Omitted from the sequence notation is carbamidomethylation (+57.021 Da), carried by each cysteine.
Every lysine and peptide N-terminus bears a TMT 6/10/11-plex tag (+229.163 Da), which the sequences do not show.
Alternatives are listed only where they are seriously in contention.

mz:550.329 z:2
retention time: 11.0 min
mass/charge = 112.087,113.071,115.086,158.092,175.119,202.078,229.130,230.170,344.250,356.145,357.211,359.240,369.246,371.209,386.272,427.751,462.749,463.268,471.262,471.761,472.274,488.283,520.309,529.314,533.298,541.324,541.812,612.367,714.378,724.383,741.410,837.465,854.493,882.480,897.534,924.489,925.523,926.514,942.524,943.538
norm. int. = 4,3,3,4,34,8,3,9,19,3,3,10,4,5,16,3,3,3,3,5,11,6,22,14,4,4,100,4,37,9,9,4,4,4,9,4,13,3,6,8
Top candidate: RPEEIAR (confidence 0.90)
PTMs: only the fixed ones
Formula: C44[13C]4H83N14[15N]O14
Cleavages seen: 5 of 6
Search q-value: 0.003
Marked peaks: 175.119 y1, 359.240 y3, 488.283 y4, 714.378 y6, 386.272 b1, 612.367 b3, 741.410 b4, 371.209 b4++, 854.493 b5, 427.751 b5++, 925.523 b6, 463.268 b6++, 158.092 y1-NH3, 229.130 y2-NH3, 724.383 b4-NH3, 837.465 b5-NH3, 897.534 a6, 541.324 precursor-H2O++, 541.812 precursor-NH3++, 356.145 PEE internal, 112.087 Imm-R-NH3, 230.170 cleaved tag

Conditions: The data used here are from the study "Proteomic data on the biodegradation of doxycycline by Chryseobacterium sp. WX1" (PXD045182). Species of origin: Chryseobacterium sp. P567. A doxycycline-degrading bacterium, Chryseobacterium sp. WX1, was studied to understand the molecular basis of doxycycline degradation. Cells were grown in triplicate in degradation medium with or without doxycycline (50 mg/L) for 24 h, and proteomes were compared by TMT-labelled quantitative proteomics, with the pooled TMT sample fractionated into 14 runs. The sample: strain: WX1; material: cells; time: 24 h; medium: doxycycline degradation medium. Digested with trypsin. Instrument: Orbitrap Exploris 480; fragmentation: HCD.